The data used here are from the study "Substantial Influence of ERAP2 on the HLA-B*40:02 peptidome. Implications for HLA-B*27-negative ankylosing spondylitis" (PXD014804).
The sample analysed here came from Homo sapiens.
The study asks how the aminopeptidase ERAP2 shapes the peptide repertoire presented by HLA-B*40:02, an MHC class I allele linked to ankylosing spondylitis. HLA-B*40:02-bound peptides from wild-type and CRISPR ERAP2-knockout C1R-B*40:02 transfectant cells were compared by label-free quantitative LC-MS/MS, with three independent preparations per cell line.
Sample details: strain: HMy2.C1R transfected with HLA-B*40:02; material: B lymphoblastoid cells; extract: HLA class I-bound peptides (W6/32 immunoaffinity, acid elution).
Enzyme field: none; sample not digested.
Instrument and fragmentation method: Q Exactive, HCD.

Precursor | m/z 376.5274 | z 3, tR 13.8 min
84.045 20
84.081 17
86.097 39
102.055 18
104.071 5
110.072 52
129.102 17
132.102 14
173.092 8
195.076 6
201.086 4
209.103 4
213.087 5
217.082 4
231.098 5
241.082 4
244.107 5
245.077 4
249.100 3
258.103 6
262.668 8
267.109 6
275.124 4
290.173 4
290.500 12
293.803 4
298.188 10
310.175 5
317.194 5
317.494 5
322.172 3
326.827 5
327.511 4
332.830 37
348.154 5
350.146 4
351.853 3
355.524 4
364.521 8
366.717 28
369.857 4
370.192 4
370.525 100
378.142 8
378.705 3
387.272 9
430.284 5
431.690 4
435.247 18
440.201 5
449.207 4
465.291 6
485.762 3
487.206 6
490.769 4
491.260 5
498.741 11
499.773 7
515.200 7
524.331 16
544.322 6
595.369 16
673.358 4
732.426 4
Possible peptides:
  EEHHAHRVL (prob. 99%)
Calculated mass: 1126.5632 Da
Precursor mass error: -2.5 ppm
Intensity explained: 66%
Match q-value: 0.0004
From protein: Xaa-Arg dipeptidase (PM20D2, Q8IYS1)
Location: 54-62
Protein's organism: Homo sapiens
Ions assigned:
84.045,imm. E-H2O
86.097,imm. L/I
102.055,a1
110.072,imm. H
132.102,y1
209.103,int HA
231.098,a2
241.082,b2-H2O
258.103,b4-H2O^2
262.668,y4^2
267.109,b4^2
275.124,int HH
290.500,y7^3
298.188,y5^2
366.717,y6^2
370.525,precursor-H2O^3
378.142,b3-H2O
387.272,y3
435.247,y7^2
440.201,b7-H2O^2
449.207,b7^2
491.260,y8-NH3^2
498.741,b8^2
499.773,y8^2
515.200,b4-H2O
524.331,y4
595.369,y5
732.426,y6